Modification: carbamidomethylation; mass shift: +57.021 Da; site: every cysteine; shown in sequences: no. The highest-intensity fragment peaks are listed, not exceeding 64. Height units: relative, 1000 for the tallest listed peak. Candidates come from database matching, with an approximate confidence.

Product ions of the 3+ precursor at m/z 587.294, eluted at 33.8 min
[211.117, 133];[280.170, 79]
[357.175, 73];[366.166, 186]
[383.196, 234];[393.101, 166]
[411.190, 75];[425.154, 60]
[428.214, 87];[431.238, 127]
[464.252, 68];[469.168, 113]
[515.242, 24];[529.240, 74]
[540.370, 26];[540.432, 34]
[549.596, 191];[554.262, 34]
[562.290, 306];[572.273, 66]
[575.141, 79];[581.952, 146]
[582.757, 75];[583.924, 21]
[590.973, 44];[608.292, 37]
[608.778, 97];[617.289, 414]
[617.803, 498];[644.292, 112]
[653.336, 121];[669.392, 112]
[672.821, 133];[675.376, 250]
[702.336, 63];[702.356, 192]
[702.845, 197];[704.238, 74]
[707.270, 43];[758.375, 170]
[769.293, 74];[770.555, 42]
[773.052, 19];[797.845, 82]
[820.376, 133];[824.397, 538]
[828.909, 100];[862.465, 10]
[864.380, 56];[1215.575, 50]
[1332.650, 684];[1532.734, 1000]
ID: LNEAVNEEWLSDKGR - 99%
Molecular formula: C75H118N22O27 | Calculated mass: 1758.8537 Da | Cleavages seen: 8 of 14 | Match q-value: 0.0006 | Neutral mass: 1758.860 Da
Matched peaks:
[211.117, 133] ?;[280.170, 79] ?
[357.175, 73] b3;[366.166, 186] ?
[383.196, 234] ?;[393.101, 166] ?
[411.190, 75] b4-NH3;[425.154, 60] ?
[428.214, 87] b4;[431.238, 127] y7^2+
[464.252, 68] ?;[469.168, 113] ?
[515.242, 24] ?;[529.240, 74] ?
[540.370, 26] ?;[540.432, 34] ?
[549.596, 191] y14^3+;[554.262, 34] ?
[562.290, 306] y5;[572.273, 66] ?
[575.141, 79] ?;[581.952, 146] ?
[582.757, 75] ?;[583.924, 21] ?
[590.973, 44] ?;[608.292, 37] y10-H2O^2+
[608.778, 97] y10-NH3^2+;[617.289, 414] y10^2+
[617.803, 498] ?;[644.292, 112] ?
[653.336, 121] ?;[669.392, 112] ?
[672.821, 133] ?;[675.376, 250] y6
[702.336, 63] ?;[702.356, 192] y12^2+
[702.845, 197] ?;[704.238, 74] ?
[707.270, 43] ?;[758.375, 170] ?
[769.293, 74] ?;[770.555, 42] ?
[773.052, 19] ?;[797.845, 82] ?
[820.376, 133] ?;[824.397, 538] ?
[828.909, 100] ?;[862.465, 10] ?
[864.380, 56] ?;[1215.575, 50] y10-H2O
[1332.650, 684] y11;[1532.734, 1000] y13

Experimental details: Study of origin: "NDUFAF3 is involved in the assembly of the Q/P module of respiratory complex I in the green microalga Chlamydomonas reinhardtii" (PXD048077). Source species: Chlamydomonas reinhardtii. Conditions of this sample: material: purified mitochondria; extract: immunoprecipitation eluate. Digest: trypsin. Measured on Q Exactive.